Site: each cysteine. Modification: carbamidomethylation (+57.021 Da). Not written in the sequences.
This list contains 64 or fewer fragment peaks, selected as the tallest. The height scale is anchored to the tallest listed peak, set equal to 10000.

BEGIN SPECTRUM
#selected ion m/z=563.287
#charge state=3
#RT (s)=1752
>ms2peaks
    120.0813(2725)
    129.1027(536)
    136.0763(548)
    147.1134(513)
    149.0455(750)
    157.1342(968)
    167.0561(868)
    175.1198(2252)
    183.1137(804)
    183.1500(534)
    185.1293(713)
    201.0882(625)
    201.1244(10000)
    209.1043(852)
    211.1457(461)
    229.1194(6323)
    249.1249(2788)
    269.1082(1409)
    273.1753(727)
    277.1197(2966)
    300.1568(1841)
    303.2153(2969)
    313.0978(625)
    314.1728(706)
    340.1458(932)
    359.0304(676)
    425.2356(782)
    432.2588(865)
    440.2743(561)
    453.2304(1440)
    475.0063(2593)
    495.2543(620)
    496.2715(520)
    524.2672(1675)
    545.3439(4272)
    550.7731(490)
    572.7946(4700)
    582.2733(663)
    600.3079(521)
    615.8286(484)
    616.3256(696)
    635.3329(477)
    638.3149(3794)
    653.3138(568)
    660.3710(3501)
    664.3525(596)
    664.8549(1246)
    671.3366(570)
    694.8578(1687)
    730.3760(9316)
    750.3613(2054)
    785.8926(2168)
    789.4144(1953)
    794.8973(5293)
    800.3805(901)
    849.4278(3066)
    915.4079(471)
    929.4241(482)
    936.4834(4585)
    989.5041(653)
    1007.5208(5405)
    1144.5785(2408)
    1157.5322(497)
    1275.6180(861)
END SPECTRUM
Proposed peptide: VEAIMHAFEN[Deamidated]LEKR
P(correct): 99%
Elemental formula: C74H118N20O23S | Share of listed intensity explained: 78% | Order not fixed by the main ion series: none
What each peak is: y1 = 175.1198 | y2 = 303.2153 | y3 = 432.2588 | y4 = 545.3439 | y4²⁺ = 273.1753 | y5 = 660.3710 | y6 = 789.4144 | y7 = 936.4834 | y8 = 1007.5208 | y9 = 1144.5785 | y9²⁺ = 572.7946 | y10 = 1275.6180 | y10²⁺ = 638.3149 | y11²⁺ = 694.8578 | y12²⁺ = 730.3760 | y13²⁺ = 794.8973 | b2 = 229.1194 | b3 = 300.1568 | y8-H2O = 989.5041 | y8-H2O²⁺ = 495.2543 | y13-H2O²⁺ = 785.8926 | a2 = 201.1244 | int(AI-CO) = 157.1342 | int(AI) = 185.1293 | int(EA) = 201.0882 | int(HA) = 209.1043 | int(FE-CO) = 249.1249 | int(MH) = 269.1082 | int(FE) = 277.1197 | int(EAI) = 314.1728 | int(MHA) = 340.1458 | int(AIMH) = 453.2304 | imm. F = 120.0813

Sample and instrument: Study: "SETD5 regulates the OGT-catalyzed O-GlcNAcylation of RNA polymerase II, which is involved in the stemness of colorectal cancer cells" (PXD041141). Sample: Homo sapiens. The sample: strain: HEK293T; material: cells, anti-FLAG immunoprecipitate (SETD5 gel band); genotype: Flag-SETD5 and OGT overexpression; treatment: Thiamet-G (OGA inhibitor); extract: anti-FLAG immunoprecipitation, in-gel tryptic digest. The digesting enzyme was trypsin. Spectra were recorded on Orbitrap Fusion Lumos using HCD fragmentation.